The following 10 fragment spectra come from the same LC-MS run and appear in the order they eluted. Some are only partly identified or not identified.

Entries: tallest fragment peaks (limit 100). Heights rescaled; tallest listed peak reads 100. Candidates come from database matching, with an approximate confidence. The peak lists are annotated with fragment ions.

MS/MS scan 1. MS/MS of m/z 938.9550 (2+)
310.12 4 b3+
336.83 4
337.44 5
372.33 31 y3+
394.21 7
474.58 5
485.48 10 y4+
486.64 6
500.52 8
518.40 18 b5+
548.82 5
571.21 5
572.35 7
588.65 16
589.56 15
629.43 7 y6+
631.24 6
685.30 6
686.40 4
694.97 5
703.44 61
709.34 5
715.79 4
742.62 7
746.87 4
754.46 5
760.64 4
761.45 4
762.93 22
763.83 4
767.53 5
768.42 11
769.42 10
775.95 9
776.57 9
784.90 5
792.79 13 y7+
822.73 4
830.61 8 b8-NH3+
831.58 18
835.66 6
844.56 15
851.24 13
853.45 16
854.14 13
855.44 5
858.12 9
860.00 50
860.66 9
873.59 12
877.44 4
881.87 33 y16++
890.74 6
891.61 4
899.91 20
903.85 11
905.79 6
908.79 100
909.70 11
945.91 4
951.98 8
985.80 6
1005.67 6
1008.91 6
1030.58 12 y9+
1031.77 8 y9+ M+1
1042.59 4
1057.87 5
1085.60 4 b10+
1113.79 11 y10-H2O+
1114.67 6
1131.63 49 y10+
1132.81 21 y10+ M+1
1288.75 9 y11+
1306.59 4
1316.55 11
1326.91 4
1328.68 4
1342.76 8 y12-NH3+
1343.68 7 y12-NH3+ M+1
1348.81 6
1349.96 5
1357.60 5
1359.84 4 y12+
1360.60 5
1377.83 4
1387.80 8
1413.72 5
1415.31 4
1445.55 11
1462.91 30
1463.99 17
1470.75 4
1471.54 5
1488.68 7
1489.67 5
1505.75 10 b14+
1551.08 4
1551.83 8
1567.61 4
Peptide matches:
  DGHHAAR[+0.9840]TTHYGSLPQK - 90%

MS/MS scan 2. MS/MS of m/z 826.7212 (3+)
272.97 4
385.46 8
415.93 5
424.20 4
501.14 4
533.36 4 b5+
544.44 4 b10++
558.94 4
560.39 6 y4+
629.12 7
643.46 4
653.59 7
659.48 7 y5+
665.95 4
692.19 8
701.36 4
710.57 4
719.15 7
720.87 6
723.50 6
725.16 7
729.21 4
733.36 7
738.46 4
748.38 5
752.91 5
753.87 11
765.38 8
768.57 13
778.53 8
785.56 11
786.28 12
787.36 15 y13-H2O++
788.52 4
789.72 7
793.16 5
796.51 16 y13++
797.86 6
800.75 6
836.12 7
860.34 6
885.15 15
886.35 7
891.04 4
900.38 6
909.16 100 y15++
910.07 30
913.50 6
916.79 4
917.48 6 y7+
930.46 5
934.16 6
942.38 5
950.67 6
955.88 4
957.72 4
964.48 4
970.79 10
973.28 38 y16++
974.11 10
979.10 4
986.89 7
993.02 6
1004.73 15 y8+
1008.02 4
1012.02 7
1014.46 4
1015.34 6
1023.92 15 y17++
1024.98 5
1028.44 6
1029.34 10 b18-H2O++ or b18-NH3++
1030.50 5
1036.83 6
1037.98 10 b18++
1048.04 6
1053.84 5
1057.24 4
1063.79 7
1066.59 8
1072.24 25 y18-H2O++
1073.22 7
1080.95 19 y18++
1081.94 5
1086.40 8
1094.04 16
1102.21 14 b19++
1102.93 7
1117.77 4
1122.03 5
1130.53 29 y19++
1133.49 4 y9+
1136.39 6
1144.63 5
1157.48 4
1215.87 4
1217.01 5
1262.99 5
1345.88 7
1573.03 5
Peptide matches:
  SMVNTKPEQ[+0.9840]AEEESEEVREQK - 55%
  SMVNTKPEQAEEESEEVREQK as its M+1 isotope - 25%
The extra dalton could be deamidation or an isotope peak.

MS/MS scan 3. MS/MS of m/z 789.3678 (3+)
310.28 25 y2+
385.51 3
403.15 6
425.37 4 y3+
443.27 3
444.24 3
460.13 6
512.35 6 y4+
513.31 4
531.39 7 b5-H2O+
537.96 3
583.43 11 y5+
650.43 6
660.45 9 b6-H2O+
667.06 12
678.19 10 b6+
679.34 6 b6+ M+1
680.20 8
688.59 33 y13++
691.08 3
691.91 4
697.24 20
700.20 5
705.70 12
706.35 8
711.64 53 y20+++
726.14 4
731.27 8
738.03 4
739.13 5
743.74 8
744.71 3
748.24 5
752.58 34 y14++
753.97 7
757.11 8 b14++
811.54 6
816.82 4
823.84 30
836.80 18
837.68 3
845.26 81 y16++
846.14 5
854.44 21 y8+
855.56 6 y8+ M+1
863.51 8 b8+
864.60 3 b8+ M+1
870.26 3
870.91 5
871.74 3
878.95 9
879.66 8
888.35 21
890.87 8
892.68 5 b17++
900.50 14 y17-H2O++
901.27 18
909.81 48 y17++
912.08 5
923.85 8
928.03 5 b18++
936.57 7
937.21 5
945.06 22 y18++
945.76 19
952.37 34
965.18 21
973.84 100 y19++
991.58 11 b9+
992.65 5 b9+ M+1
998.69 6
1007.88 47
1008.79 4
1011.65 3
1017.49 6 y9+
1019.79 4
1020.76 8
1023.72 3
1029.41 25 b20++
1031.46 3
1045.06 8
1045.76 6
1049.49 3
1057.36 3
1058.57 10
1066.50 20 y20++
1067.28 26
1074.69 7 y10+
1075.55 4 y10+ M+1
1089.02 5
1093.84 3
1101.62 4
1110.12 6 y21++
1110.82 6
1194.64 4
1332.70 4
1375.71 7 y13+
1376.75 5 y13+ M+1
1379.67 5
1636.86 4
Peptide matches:
  FSWGAEGQKPGFGYGGR[+0.9840]ASDYK - 40%

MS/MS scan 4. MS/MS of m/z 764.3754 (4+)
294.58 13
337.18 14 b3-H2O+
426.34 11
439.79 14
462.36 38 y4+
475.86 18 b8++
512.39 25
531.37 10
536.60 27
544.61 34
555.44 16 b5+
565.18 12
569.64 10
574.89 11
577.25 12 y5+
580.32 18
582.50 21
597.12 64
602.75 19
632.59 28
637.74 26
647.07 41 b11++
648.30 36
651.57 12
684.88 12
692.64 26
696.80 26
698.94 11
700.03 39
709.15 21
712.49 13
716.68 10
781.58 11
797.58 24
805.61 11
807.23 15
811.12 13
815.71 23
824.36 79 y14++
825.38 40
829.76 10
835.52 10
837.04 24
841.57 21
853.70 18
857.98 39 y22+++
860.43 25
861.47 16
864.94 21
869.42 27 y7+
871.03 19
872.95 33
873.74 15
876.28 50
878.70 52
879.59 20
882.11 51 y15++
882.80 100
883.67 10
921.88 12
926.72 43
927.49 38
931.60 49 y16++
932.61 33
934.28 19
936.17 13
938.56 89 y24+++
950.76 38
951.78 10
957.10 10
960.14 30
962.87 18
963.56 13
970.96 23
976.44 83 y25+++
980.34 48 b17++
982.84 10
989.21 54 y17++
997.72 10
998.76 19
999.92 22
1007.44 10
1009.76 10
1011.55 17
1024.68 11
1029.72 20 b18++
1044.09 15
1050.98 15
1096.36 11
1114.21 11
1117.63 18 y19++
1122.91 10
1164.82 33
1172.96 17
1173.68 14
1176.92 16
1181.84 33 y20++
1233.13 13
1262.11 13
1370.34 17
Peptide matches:
  KLLEAHEEQN[+0.9840]VDSYTEAVKEYDSISR - 75%
  KLLEAHEEQNVDSYTEAVKEYDSISR as its M+1 isotope - 10%
  KLLEAHEEQ[+0.9840]NVDSYTEAVKEYDSISR - 10%

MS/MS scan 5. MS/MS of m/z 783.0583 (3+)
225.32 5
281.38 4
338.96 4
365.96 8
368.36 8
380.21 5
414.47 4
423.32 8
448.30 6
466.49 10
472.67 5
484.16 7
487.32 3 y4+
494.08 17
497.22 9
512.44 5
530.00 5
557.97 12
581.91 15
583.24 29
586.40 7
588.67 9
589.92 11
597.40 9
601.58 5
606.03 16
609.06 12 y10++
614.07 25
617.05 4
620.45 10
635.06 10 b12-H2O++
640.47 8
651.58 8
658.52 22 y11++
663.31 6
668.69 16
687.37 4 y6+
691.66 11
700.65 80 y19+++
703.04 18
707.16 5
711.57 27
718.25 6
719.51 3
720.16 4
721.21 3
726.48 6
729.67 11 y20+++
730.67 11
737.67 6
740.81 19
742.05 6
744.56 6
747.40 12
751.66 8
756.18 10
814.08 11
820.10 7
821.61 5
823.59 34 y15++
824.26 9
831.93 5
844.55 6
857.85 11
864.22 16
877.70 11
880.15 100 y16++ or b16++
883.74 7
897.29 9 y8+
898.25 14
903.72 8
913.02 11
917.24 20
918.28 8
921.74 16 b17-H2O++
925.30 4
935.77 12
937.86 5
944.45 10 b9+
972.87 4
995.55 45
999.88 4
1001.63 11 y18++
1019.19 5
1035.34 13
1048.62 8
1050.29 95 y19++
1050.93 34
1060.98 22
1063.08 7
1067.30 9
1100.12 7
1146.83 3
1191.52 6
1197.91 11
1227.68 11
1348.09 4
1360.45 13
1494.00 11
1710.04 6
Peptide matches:
  C[+57.0215]SPGWLADGSVRYPIVTPSQR as its M+1 isotope - 85%

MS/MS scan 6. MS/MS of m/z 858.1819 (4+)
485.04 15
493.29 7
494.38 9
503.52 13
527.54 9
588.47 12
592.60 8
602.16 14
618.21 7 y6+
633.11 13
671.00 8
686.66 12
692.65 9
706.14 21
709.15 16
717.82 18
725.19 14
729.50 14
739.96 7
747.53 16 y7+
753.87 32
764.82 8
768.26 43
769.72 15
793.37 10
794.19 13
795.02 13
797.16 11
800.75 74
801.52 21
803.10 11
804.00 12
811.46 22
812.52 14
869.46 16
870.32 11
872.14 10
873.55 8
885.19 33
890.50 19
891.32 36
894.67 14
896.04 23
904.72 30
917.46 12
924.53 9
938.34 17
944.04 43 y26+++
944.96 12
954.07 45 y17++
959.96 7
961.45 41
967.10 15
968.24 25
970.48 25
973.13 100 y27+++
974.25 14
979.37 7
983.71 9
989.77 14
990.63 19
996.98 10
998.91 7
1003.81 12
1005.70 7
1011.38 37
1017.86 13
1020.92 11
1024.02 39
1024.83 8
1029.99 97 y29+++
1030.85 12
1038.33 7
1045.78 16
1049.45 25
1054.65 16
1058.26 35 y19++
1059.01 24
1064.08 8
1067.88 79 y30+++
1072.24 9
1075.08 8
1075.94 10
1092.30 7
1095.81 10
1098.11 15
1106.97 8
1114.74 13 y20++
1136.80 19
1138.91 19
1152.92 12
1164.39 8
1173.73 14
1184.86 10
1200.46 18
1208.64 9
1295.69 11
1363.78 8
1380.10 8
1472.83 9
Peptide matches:
  QTIGNSC[+57.0215]GTIGLIHAVAN[+0.9840]NQDKLEFEDGSVLK - 50%
  QTIGNSC[+57.0215]GTIGLIHAVANNQ[+0.9840]DKLEFEDGSVLK - 25%
  QTIGNSC[+57.0215]GTIGLIHAVANN[+0.9840]QDKLEFEDGSVLK - 10%
The site of the modification is ambiguous.

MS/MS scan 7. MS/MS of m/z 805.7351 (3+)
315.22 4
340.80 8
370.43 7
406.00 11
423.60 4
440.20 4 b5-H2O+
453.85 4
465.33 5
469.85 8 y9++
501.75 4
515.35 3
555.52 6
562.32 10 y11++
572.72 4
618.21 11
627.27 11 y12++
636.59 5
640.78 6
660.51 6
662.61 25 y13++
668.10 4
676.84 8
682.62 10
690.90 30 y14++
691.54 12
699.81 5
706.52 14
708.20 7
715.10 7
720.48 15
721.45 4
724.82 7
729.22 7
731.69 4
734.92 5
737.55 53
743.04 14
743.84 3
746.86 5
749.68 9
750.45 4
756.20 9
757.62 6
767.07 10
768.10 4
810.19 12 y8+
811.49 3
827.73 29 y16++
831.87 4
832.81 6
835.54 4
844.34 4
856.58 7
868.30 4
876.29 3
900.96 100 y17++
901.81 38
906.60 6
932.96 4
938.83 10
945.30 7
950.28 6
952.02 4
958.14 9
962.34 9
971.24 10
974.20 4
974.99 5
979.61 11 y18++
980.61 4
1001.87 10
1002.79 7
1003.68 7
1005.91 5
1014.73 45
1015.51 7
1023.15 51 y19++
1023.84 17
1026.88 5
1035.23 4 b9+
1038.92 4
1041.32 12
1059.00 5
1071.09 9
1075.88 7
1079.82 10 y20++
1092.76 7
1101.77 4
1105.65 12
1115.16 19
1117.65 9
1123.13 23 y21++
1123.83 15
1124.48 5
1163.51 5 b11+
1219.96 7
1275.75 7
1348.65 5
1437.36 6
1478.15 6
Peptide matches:
  GLSLSR[+0.9840]FSWGAEGQKPGFGYGGR - 85%

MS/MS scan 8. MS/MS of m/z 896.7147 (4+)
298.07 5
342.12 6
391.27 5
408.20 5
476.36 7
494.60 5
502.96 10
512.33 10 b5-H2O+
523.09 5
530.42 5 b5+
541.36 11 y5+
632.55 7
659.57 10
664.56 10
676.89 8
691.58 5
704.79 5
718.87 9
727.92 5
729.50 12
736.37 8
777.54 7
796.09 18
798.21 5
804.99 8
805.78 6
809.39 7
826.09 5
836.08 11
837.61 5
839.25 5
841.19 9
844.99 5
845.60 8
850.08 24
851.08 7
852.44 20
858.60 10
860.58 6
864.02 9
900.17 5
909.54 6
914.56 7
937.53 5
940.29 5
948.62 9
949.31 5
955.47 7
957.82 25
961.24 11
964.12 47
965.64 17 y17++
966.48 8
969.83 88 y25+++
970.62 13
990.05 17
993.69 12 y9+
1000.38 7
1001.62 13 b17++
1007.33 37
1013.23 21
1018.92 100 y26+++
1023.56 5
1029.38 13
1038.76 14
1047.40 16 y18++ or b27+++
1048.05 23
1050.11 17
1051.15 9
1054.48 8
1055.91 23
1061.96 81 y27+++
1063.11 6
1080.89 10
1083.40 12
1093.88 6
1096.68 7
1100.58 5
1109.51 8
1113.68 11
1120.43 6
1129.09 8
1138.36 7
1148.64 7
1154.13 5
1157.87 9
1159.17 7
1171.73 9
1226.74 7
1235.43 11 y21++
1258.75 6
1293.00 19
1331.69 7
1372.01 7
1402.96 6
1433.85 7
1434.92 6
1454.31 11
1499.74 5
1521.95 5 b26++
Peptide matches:
  LGTEEFPLINQTFYPNHKEMLSSTTYPVVVK as its M+1 isotope - 55%
  LGTEEFPLINQ[+0.9840]TFYPNHKEMLSSTTYPVVVK - 10%
  LGTEEFPLINQTFYPN[+0.9840]HKEMLSSTTYPVVVK - 10%
  LGTEEFPLIN[+0.9840]QTFYPNHKEMLSSTTYPVVVK - 5%

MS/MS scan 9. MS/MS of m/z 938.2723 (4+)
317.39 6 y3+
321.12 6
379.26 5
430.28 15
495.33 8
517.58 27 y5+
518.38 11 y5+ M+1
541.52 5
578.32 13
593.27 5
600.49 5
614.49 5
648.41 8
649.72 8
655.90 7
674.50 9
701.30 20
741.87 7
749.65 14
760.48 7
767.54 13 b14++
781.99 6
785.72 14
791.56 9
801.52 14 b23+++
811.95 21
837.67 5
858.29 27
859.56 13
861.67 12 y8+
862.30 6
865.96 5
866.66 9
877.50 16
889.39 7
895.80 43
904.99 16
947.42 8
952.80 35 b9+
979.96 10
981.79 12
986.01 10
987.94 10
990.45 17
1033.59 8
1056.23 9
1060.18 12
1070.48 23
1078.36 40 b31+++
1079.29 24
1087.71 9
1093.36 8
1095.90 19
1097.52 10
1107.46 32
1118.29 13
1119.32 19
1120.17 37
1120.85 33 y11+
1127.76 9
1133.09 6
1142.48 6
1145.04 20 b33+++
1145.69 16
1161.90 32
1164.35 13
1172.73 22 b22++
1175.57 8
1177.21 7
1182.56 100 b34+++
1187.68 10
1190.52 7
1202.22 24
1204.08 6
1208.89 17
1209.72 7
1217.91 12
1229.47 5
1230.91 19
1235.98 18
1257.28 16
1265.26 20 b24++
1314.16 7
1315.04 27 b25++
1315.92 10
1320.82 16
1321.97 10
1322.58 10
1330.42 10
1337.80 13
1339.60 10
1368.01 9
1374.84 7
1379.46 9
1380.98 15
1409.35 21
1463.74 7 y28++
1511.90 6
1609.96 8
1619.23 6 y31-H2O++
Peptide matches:
  LIAPVAEEETRIPNNKITVVGVGQVGMAC[+57.0215]AISILGK as its M+2 isotope - 65%
  LIAPVAEEETRIPNN[+0.9840]KITVVGVGQVGMAC[+57.0215]AISILGK as its M+1 isotope - 10%
  LIAPVAEEETRIPN[+0.9840]NKITVVGVGQVGMAC[+57.0215]AISILGK as its M+1 isotope - 5%
The extra dalton could be deamidation or an isotope peak.

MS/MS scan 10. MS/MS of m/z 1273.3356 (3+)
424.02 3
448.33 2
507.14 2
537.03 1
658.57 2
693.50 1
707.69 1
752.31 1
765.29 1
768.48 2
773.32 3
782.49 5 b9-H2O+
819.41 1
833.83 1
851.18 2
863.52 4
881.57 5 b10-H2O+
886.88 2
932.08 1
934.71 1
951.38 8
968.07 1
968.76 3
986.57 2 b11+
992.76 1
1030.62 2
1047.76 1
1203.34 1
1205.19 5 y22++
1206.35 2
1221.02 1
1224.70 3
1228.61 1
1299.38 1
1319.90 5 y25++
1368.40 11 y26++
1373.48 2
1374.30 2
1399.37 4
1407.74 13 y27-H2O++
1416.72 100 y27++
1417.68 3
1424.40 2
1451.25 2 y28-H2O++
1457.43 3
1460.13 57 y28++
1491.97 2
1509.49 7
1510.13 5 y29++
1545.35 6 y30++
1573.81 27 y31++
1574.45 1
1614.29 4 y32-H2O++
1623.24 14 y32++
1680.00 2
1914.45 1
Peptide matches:
  EGSVSIVGAVSPPGGDFSDPVTSATLGIVQ[+0.9840]VFWGLDKK - 75%

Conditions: organism=Bos taurus. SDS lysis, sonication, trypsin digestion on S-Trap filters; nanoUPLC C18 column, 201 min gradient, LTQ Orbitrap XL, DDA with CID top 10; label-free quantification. The sample: material: brain cortex; health: healthy; treatment: adult (7-12 years). Digested with trypsin. Which fragmentation method? CID. Fragment masses are of low resolution, good to about 0.5 m/z.